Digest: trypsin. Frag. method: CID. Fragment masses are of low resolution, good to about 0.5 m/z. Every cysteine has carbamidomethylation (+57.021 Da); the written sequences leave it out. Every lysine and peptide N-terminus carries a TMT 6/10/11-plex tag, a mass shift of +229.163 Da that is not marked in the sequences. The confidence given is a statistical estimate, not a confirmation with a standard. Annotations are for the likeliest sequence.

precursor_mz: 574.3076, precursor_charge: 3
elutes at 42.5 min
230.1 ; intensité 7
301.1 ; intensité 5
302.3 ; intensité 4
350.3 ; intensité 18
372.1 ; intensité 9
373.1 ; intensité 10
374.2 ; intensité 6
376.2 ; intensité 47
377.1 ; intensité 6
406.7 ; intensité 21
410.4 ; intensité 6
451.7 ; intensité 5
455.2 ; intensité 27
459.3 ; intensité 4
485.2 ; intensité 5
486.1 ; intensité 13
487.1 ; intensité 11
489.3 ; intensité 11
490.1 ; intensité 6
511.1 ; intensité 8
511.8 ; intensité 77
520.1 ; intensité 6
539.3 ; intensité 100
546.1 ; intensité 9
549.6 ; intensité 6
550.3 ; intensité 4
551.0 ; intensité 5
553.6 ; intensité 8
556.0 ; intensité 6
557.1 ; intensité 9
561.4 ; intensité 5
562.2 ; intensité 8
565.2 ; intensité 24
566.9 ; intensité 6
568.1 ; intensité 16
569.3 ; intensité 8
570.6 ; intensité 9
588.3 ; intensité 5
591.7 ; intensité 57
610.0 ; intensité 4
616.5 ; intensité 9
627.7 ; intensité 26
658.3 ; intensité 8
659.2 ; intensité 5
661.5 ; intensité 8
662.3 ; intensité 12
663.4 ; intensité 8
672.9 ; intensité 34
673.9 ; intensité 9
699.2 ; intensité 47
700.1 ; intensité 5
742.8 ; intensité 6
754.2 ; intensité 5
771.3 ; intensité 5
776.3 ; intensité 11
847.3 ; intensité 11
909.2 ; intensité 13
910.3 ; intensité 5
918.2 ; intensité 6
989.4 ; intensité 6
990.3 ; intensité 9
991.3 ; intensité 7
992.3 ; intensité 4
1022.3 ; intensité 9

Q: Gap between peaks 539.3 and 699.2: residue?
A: The observed gap, 159.9, agrees with the residue mass of cysteine (C) with carbamidomethylation, 160.0.

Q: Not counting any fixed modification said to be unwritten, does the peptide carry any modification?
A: No.

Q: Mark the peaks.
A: y1 at 376.2; y2 at 539.3; y3 at 699.2; y3++ at 350.3; y4++ at 406.7; b8++ at 511.8; b9++ at 591.7; b10++ at 672.9; b2 or b7++ at 455.2; y1 isotope at 377.1; y3 isotope at 700.1

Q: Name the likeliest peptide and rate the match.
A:
1. QPNPGGELCYK | 98%

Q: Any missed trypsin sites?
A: No missed cleavages.

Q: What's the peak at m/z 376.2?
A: m/z 376.2 is due to y1, that is, the last residue (K), charge 1+.

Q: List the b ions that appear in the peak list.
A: b8, b9 and b10.

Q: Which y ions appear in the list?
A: y1, y2, y3 and y4.